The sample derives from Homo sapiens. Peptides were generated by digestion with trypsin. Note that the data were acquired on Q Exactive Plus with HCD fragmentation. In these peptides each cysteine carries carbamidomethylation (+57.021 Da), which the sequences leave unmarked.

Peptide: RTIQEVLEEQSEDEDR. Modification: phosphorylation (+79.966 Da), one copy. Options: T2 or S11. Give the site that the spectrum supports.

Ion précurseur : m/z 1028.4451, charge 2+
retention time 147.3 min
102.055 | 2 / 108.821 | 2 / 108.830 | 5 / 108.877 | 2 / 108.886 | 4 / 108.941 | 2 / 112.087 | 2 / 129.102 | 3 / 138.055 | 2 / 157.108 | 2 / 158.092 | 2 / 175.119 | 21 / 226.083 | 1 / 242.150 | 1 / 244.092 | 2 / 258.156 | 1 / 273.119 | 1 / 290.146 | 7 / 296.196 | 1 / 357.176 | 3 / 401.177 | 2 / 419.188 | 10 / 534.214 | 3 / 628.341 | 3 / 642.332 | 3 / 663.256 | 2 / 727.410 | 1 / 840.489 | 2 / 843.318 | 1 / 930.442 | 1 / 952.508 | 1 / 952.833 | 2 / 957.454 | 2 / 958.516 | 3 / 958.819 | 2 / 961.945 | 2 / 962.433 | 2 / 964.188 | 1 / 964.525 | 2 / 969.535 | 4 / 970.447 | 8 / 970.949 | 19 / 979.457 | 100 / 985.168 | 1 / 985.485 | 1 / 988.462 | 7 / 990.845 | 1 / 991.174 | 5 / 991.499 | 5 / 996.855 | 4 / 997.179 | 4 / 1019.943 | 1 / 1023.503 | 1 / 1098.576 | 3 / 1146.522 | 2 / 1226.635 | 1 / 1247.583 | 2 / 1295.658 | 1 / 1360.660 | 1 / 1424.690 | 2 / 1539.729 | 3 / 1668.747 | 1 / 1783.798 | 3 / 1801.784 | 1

ion(s): b5 at 628.341, b8 at 969.535 and b9 at 1098.576 | fits: S11 | does not fit: T2. With the modification at S11, the peptide reads RTIQEVLEEQS[Phospho]EDEDR.

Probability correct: 99%
Annotation:
- 102.055: Imm-E
- 112.087: Imm-R-NH3
- 157.108: y1-H2O
- 158.092: y1-NH3
- 175.119: y1
- 242.150: IQ internal
- 258.156: b2
- 273.119: y2-NH3
- 290.146: y2
- 357.176: QEV internal
- 401.177: y3-H2O
- 419.188: y3
- 534.214: y4
- 628.341: b5
- 663.256: y5
- 727.410: b6
- 840.489: b7
- 952.508: b8-NH3
- 969.535: b8
- 979.457: parent-H3PO4++
- 1098.576: b9
- 1226.635: b10
- 1295.658: b11-H3PO4
- 1424.690: b12-H3PO4
- 1539.729: b13-H3PO4
- 1783.798: b15-H3PO4